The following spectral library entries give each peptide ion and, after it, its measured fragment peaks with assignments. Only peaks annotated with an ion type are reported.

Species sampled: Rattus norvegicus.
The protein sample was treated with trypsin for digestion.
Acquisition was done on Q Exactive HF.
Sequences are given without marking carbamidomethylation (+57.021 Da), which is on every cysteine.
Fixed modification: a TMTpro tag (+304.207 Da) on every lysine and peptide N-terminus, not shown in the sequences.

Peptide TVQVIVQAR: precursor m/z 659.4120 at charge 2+
158.092 6 y1-NH3
175.119 25 y1
229.129 4 y2-NH3
246.156 5 y2
305.214 8 whole tag
357.187 5 y3-NH3
406.262 10 b1
440.285 5 int VQVI
473.283 4 y4
505.330 6 b2
586.367 6 y5
633.389 23 b3
685.440 6 y6
732.458 31 b4
813.494 9 y7
845.541 17 b5
912.563 15 y8
944.608 7 b6
1317.817 100 parent
Confidence in the match: 0.99

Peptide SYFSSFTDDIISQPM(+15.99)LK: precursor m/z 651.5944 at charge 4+
120.081 100 Imm-F
201.123 6 int IS
245.095 13 int PM(+15.99)
332.109 18 int TDD
344.145 6 int DDI
392.247 11 b1
445.193 6 int TDDI
451.320 36 y1
555.310 44 b2
564.404 32 y2
647.442 10 y3-CH4SO
674.383 7 a3
702.379 33 b3
711.440 12 y3
744.494 53 y4-CH4SO
771.400 20 b4-H2O
789.410 25 b4
808.492 92 y4
848.448 5 a5
858.432 39 b5-H2O
876.442 32 b5
959.585 6 y6-CH4SO
1005.499 5 b6-H2O
1023.509 7 b6
1023.585 6 y6
1106.563 6 y16^2+
1124.558 5 b7
1336.602 20 b9-H2O
1354.613 12 b9
Confidence in the match: 0.99